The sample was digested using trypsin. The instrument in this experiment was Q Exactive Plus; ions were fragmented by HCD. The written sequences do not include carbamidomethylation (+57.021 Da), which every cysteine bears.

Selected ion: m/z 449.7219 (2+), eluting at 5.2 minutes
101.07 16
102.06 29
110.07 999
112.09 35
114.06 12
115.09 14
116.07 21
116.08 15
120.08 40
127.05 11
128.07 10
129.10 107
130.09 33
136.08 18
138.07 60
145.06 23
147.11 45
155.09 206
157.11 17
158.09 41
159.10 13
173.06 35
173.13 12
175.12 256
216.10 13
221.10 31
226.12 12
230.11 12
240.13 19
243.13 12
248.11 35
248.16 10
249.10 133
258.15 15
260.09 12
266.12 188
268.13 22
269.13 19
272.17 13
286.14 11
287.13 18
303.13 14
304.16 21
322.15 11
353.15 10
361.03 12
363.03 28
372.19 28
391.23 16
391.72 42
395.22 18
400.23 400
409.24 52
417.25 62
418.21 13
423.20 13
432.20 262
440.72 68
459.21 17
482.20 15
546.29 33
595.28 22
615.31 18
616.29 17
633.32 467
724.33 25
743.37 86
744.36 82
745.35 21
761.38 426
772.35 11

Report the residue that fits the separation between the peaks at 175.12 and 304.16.
Gap 129.04: glutamate (E), residue mass 129.04.

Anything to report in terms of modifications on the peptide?
No, none to report.

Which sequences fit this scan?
{"HQSELER": 0.99}

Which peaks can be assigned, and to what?
101.07 (imm Q), 102.06 (imm E), 110.07 (imm H), 112.09 (imm R-NH3), 157.11 (y(1)-H2O), 158.09 (y(1)-NH3), 175.12 (y(1)), 216.10 (QS internal), 243.13 (EL internal), 248.11 (b(2)-H2O), 249.10 (b(2)-NH3), 266.12 (b(2)), 287.13 (y(2)-NH3), 304.16 (y(2)), 353.15 (b(3)), 372.19 (y(6)-H2O²⁺), 417.25 (y(3)), 440.72 (precursor-H2O²⁺), 459.21 (SELE internal), 482.20 (b(4)), 546.29 (y(4)), 595.28 (b(5)), 615.31 (y(5)-H2O), 616.29 (y(5)-NH3), 633.32 (y(5)), 724.33 (b(6)), 743.37 (y(6)-H2O), 744.36 (y(6)-NH3), 761.38 (y(6))

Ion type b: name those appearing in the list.
b2, b3, b4, b5 and b6.

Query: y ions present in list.
y1, y2, y3, y4, y5 and y6.